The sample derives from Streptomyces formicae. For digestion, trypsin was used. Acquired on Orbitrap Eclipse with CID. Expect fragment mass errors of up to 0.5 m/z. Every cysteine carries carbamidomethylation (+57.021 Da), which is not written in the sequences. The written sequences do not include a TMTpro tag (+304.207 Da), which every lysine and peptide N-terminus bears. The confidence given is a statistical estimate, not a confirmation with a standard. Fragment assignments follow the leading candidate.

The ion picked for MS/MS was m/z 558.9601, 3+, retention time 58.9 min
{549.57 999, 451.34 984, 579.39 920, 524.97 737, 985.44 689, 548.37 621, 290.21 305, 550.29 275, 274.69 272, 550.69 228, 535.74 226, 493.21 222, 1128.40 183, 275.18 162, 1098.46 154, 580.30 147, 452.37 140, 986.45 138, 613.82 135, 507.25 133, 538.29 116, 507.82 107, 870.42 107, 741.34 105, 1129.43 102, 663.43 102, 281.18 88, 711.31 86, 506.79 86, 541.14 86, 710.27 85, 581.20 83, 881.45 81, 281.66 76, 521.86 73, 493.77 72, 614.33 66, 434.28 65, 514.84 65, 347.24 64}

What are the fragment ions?
y1 (451.34); y2 (548.37); y2++ (274.69); y3 (663.43); b1 (434.28); b3 (710.27); b5 (881.45); b6++ (506.79); y1 iso1 (452.37)

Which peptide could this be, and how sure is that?
EFEGNMDPK - 0.99

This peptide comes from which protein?
Multifunctional 2-oxoglutarate metabolism enzyme (KY5_5413c, A0A291QFE9), residues 603 to 611.

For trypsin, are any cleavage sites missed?
No missed sites.

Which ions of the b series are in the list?
b1, b3, b5 and b6.